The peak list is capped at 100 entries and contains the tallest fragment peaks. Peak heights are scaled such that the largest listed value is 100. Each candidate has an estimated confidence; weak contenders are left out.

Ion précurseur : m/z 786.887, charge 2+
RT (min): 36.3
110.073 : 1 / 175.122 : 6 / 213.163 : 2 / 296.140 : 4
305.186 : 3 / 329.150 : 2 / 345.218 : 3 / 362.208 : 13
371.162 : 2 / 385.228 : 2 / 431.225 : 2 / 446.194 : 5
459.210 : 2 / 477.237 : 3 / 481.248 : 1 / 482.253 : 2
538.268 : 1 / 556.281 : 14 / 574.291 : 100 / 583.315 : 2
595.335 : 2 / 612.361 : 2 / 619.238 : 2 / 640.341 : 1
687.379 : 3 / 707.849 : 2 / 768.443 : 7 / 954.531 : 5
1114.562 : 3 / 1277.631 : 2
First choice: GTHYC[Carbamidomethyl]PAC[Carbamidomethyl]QPLLR
ID confidence: probable, 90%
PTMs: carbamidomethylation on C5 and carbamidomethylation on C8
Explained intensity: 14%
Backbone bonds with an ion: 5 of 12
Protein: Formamidopyrimidine-DNA glycosylase (mutM, A0A1D2JZZ8)
Neutral mass: 1571.759 Da
Stretches of unproven order: G1-T2, P6-L12
Explained peaks: 175.12: y_1, 954.53: y_8, 1114.56: y_9, 1277.63: y_10, 707.85: y_11++, 296.14: b_3, 459.21: b_4, 619.24: b_5, 110.07: imm H

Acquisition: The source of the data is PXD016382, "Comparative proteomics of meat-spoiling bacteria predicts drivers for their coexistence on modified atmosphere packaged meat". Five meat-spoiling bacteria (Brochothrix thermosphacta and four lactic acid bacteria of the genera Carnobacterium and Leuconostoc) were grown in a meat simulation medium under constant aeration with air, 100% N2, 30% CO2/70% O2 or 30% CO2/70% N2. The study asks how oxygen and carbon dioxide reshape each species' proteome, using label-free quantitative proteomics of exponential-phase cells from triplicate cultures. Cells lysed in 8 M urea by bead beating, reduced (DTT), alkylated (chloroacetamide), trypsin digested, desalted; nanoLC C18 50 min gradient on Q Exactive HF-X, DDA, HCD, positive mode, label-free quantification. The sample: material: bacterial cells; medium: meat simulation medium; time: exponential growth phase. Proteins were cut into peptides with trypsin. Peptides were fragmented with HCD and the spectra were recorded on Q Exactive HF-X.